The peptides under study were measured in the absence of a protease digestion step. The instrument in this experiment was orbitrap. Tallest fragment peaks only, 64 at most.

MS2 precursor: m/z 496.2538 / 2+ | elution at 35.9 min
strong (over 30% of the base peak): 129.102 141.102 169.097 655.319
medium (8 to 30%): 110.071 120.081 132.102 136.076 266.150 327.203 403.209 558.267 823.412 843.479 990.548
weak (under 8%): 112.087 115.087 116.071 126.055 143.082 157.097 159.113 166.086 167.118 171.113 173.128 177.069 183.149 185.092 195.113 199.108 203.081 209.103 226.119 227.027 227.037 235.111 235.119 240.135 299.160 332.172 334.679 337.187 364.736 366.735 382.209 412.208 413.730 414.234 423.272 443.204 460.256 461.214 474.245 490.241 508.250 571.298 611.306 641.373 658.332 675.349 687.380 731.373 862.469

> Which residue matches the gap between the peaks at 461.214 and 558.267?
The step is 97.053; proline (P) has residue mass 97.053 and matches it.

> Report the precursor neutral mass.
Applying (m/z − 1.00728) × 2 yields 990.493 Da.

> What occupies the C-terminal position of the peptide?
It is phenylalanine (F).

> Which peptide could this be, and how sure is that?
1. APPAPPHASF | 99%

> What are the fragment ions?
y1 166.086
y4 461.214
y5 558.267
y6 655.319
y8 823.412
y8++ 412.208
b2 169.097
b3 266.150
b4 337.187
b7++ 334.679
y2-H2O 235.111
y4-H2O 443.204
a2 141.102
int. PP-CO 167.118
int. PP 195.113
int. HA 209.103
int. PH 235.119
int. PPH 332.172
int. APPH 403.209
int. PPAPP 460.256
int. PPHAS 490.241
int. PAPPHA 571.298
immonium H 110.071
immonium F 120.081

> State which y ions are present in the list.
y1, y4, y5, y6 and y8.

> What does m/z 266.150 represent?
m/z 266.150, ion b3, the first 3 residues (APP), charge 1+.